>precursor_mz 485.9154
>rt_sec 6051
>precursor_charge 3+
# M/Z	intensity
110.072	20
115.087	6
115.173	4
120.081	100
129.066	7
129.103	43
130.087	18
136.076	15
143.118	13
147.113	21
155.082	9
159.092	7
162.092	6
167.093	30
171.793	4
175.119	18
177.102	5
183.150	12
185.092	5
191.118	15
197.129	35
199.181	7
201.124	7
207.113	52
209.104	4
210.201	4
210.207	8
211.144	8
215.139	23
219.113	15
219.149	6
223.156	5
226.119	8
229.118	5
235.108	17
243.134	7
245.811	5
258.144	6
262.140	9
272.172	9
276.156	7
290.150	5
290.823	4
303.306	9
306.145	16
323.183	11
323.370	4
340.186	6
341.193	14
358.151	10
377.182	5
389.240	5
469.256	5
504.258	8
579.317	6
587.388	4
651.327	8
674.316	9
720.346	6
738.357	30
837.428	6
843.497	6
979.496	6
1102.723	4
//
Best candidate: ELSFAAVSFYH[Carbamidomethyl]K
Match confidence: 90%
Chemical formula: C69H98N16O19
Error: +3.4 ppm
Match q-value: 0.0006
From protein: Fatty acid synthase (Fasn, P19096)
Organism: Mus musculus
Marked peaks:
147.113	y1+
341.193	y2+
504.258	y3+
651.327	y4+
738.357	y5+
837.428	y6+
979.496	y8+
243.134	b2+
129.103	y1-H2O+
130.087	y1-NH3+
323.183	y2-H2O+
720.346	y5-H2O+
215.139	a2+
258.144	internal-AVS
290.150	internal-FAA
306.145	internal-SFA
377.182	internal-SFAA
110.072	Imm-H
120.081	Imm-F
136.076	Imm-Y

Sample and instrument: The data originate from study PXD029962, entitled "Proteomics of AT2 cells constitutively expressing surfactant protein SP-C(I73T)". The sample is from Mus musculus. Experimental condition: strain: C57BL/6J; material: isolated lung alveolar type 2 cells; genotype: wild type (WT/CreERT). Digest: trypsin. Tandem mass spectra were obtained on Q Exactive HF by means of HCD fragmentation.